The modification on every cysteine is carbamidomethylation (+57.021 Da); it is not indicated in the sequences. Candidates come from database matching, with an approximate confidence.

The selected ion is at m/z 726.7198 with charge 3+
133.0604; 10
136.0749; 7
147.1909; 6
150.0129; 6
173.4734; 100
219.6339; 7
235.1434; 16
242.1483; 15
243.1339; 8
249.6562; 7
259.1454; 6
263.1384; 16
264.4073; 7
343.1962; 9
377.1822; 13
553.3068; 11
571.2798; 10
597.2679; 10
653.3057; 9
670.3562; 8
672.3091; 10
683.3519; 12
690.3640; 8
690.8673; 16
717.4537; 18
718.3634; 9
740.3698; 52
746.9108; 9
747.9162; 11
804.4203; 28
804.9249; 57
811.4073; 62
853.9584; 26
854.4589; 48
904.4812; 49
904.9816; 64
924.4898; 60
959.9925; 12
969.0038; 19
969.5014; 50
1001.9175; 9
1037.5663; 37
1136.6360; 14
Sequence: AGLETVDINEVILAGGASHSPK (prob. 99%)
Monoisotopic mass: 2177.1328 Da
Mass error: +2.2 ppm
Share of listed intensity explained: 54%
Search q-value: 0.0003
Neutral mass: 2177.138 Da
Peaks accounted for: 904.9816 y18++ iso1 | 811.4073 y9+ | 924.4898 y10+ | 740.3698 y8+ | 904.4812 y18++ | 854.4589 y17++ iso1 | 1037.5663 y11+ | 804.4203 y16++ | 853.9584 y17++ | 969.0038 y19++ | 242.1483 b3+ | 1136.6360 y12+ | 959.9925 y19-H2O++ | 683.3519 y7+ | 746.9108 y15++ | 690.3640 y14++ | 243.1339 int LE

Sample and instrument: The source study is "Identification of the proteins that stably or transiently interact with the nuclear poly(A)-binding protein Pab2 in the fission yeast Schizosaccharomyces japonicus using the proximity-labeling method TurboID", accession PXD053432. Species: Schizosaccharomyces japonicus. Recorded for this sample: material: vegetative cells; genotype: Pab2-TurboID fusion; treatment: bait: Pab2-TurboID proximity labeling; extract: streptavidin enrichment of biotinylated proteins. The digest was prepared with trypsin. Mass spectrometer Orbitrap Fusion, fragmentation HCD.